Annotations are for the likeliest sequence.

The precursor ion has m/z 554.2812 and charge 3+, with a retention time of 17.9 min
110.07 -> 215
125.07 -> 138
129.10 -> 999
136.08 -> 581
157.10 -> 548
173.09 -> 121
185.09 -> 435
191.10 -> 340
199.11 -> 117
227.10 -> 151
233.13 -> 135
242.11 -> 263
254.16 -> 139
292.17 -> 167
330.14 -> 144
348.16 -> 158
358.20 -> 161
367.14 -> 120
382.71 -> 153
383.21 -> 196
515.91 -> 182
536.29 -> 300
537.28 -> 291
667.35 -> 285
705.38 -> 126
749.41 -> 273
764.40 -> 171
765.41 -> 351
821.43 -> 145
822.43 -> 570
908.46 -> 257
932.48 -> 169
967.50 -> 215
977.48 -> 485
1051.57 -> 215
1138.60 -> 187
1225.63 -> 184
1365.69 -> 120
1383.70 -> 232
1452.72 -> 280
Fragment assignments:
| m/z | ion |
|---|---|
| 136.08 | Y immonium |
| 157.10 | a2 |
| 185.09 | b2 |
| 191.10 | y2 |
| 1452.72 | b14-H2O |
| 1383.70 | b13 |
| 1051.57 | b9 |
| 1138.60 | b10 |
| 1225.63 | b11 |
| 348.16 | b3 |
| 330.14 | b3-H2O |
| 173.09 | y2-H2O |
| 1365.69 | b13-H2O |
Peptide: SPYKPRPPQSSTGSTA (90%)
Molecular formula: C71H113N21O25 | Calculated monoisotopic mass: 1659.8216 Da | Error: +0.1 ppm | Source protein: Lipoma-preferred partner (LPP, Q93052) | Precursor neutral mass: 1659.822 Da | Stretches of unproven order: S1-P2, K4-Q9, T12-G13, T15-A16

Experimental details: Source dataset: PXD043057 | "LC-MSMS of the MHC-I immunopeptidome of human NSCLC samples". Origin (species): Homo sapiens. No protease was added before measurement. Data were collected on orbitrap.